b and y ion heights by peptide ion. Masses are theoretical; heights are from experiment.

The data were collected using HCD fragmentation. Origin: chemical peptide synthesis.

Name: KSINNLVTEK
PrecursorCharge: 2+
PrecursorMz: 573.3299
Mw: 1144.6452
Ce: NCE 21
mzs: [147.113,216.134,276.155,329.218,377.203,476.271,557.304,589.356,670.388,703.398,769.457,817.441,870.504,930.525,999.547,1017.557]
intensities: [21,10,11,2,30,9,2,6,3,6,23,13,11,18,29,100]
assignment: ["y1","b2","y2","b3","y3","y4","b5","y5","b6","y6","b7","y7","b8","y8","b9","y9"]

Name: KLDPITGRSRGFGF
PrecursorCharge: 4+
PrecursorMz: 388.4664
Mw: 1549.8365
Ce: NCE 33
mzs: [166.086,223.108,242.186,357.213,413.720,442.230,454.266,492.754,549.296,597.823,670.331]
intensities: [35,18,3,16,1,7,17,100,5,2,3]
assignment: ["y1","y2","b2","b3","y7(2+)","y8(2+)","b4","y9(2+)","y10(2+)","y11(2+)","y6"]

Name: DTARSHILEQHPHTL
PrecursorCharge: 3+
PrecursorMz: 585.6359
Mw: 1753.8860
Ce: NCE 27
mzs: [132.102,217.082,334.659,370.208,391.201,444.220,447.743,467.261,487.756,512.265,544.298,576.294,644.823,668.311,732.379,761.879,781.395,861.421,974.505]
intensities: [48,32,72,22,68,11,43,62,15,93,31,70,38,100,21,33,17,35,41]
assignment: ["y1","b2","b6(2+)","y3","b7(2+)","b4","b8(2+)","y4","y8(2+)","b9(2+)","y9(2+)","b10(2+)","b11(2+)","b6","y6","b13(2+)","b7","y7","y8"]